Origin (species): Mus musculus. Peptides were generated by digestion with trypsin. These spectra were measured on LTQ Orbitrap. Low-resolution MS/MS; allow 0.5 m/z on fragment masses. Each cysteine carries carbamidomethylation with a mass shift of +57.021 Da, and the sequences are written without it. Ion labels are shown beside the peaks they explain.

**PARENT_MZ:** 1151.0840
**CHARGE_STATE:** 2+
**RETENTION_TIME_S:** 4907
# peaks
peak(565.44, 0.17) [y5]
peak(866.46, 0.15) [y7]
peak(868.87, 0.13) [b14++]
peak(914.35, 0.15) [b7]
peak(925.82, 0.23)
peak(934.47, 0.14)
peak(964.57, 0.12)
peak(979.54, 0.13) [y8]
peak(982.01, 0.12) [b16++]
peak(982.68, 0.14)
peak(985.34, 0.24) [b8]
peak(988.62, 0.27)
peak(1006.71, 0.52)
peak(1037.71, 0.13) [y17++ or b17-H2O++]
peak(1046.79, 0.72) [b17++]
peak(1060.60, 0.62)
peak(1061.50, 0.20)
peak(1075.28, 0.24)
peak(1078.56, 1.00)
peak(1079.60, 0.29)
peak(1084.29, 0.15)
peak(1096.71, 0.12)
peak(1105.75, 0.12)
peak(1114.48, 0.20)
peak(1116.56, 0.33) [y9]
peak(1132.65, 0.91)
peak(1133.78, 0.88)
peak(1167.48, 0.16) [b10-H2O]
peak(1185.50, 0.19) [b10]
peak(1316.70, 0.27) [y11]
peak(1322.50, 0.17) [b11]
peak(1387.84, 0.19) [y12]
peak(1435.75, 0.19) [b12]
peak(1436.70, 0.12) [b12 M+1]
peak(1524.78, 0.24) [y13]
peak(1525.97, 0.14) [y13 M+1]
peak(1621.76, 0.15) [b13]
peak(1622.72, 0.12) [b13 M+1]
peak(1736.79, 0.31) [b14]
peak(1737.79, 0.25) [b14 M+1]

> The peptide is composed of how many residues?
19 residues in total.

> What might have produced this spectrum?
LNEQYEHASIHLWDLLEGK(+6)
Confidence in the match: 99%

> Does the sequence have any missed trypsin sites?
None.

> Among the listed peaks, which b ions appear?
b7, b8, b10, b11, b12, b13, b14, b16 and b17.

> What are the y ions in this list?
y5, y7, y8, y9, y11, y12 and y13.

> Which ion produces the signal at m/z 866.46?
The signal at m/z 866.46 corresponds to y7, namely the last 7 residues (WDLLEGK), charge 1+.